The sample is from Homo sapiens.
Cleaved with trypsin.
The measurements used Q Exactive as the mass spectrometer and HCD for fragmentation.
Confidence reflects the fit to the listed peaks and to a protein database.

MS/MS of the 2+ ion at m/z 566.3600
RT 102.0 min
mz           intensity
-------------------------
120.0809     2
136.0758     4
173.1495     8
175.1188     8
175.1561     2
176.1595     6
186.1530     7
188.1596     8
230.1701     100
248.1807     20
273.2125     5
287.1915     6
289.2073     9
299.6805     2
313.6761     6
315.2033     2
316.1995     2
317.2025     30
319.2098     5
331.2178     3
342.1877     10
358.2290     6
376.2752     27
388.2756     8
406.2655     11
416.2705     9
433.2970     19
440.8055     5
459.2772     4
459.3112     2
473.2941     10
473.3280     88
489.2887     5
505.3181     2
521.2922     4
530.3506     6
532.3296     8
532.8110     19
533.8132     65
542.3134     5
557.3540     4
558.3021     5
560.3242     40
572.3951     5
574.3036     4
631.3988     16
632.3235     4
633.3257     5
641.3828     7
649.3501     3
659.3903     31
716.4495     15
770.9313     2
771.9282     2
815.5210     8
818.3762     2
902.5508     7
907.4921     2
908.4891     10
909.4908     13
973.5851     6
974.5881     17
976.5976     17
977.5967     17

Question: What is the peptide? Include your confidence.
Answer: [TMT6plex]-SVGSVPK[TMT6plex]
Reliability: 0.99

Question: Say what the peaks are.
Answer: intact tag = 230.1701, a1 = 289.2073, b1 = 317.2025, y1 = 376.2752, a2 = 388.2756, b2 = 416.2705, b3 = 473.2941, y2 = 473.3280, a4 = 532.3296, b4-H2O = 542.3134, prec-H2O^2+ = 557.3540, b4 = 560.3242, y3 = 572.3951, a5 = 631.3988, b5-H2O = 641.3828, b5 = 659.3903, y5 = 716.4495, y6 = 815.5210

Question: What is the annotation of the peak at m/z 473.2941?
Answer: Ion b3 is the peak at m/z 473.2941: the first 3 residues (SVG), charge 1+.

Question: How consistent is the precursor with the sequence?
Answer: We calculate m/z 566.3605, so the error is -0.9 ppm.

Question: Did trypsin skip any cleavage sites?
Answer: Zero.

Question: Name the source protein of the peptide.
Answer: Cytospin-A (SPECC1L, Q69YQ0), residues 7 to 13.